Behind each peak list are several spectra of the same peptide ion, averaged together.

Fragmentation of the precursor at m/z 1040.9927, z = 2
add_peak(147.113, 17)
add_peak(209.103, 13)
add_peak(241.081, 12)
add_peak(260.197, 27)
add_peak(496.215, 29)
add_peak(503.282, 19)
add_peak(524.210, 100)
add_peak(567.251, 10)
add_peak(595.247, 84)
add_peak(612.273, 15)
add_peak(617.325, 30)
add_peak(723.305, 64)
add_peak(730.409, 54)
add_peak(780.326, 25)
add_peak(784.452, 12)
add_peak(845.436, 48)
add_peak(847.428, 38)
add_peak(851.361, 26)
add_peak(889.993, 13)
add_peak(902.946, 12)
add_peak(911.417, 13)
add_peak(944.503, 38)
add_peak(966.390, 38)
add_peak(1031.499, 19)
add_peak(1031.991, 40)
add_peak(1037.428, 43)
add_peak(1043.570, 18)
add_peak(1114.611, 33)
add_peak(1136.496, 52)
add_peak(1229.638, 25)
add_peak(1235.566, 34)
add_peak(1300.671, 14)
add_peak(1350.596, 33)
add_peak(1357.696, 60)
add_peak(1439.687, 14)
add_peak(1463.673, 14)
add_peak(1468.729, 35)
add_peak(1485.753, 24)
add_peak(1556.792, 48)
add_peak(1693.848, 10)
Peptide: [+42.0106]-SEQHAQ[+0.9840]GADAVVDLNNELK
Chance of being right: 0.40
Lower-ranked matches: [+42.0106]-SEQHAQGADAVVDLN[+0.9840]NELK - 0.30; [+42.0106]-SEQ[+0.9840]HAQGADAVVDLNNELK - 0.25
Peak annotations (first sequence): 147.113 y1, 209.103 internal HA, 241.081 b2-H2O, 260.197 y2, 496.215 a4, 503.282 y4, 524.210 b4, 567.251 a5, 595.247 b5, 617.325 y5, 730.409 y6, 845.436 y7, 902.946 y17-H2O^2+, 944.503 y8, 1031.991 precursor-H2O^2+, 1043.570 y9, 1114.611 y10, 1229.638 y11, 1300.671 y12, 1357.696 y13, 1468.729 y14-H2O

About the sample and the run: The sample was obtained from Escherichia coli. Note that fragmentation was by HCD.